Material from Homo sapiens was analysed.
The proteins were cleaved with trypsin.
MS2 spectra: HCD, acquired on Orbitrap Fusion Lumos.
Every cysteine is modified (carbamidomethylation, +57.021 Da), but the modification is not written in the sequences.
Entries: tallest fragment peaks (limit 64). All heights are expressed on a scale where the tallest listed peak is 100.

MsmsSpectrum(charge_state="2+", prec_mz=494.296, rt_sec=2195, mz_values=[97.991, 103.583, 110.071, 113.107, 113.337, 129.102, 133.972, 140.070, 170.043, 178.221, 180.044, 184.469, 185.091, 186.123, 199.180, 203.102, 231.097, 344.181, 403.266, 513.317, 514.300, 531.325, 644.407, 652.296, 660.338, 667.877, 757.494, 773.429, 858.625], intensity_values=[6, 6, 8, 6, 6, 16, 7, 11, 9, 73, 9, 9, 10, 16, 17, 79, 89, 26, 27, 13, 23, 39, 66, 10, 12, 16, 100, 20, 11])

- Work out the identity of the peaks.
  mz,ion
129.102,y1-18
203.102,a2
231.097,b2
344.181,b3
403.266,y3
514.300,y5-17
531.325,y5
644.407,y6
757.494,y7

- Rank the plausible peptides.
  TELLAGQKK (confident)